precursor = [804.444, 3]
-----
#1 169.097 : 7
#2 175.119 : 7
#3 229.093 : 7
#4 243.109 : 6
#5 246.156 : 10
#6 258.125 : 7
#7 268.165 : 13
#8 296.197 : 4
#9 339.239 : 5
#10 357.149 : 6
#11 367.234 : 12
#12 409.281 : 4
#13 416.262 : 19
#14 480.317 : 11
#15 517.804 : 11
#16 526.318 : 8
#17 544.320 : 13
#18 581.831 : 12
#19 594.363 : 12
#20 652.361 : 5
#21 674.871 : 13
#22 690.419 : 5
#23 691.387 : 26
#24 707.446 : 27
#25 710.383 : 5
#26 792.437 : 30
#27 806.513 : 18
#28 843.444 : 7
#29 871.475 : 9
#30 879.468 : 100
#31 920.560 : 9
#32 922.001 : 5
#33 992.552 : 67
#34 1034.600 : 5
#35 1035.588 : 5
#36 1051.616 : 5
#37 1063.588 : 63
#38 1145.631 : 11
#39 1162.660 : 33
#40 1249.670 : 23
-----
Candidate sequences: {"APVVLNIVNNQWAISTFQGIAR": "98%"}
Modified residues: none
Elemental formula: C110H175N31O30
Theoretical neutral mass: 2410.3121 Da
Backbone bonds with an ion: 19 of 21
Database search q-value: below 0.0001
Protein match: 2-oxoisovalerate dehydrogenase subunit alpha (Pden_4757, A1BBC4)
Position in protein: 240-261
Observed mass: 2410.310 Da
Ions assigned: 175.119 -> y1, 246.156 -> y2, 416.262 -> y4, 544.320 -> y5, 691.387 -> y6, 792.437 -> y7, 879.468 -> y8, 992.552 -> y9, 1063.588 -> y10, 1249.670 -> y11, 169.097 -> b2, 268.165 -> b3, 367.234 -> b4, 480.317 -> b5, 594.363 -> b6, 707.446 -> b7, 806.513 -> b8, 920.560 -> b9, 1034.600 -> b10, 1162.660 -> b11, 690.419 -> b7-NH3, 1145.631 -> b11-NH3, 339.239 -> a4, 229.093 -> int NN, 243.109 -> int NQ, 258.125 -> int WA, 296.197 -> int PVV, 357.149 -> int NNQ, 409.281 -> int PVVL

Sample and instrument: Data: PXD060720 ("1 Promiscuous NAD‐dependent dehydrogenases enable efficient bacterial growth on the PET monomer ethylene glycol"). Sample from Paracoccus denitrificans SD1. Recorded for this sample: material: cells. Digestion protease: trypsin. Acquisition details: instrument Orbitrap Exploris 480, fragmentation HCD.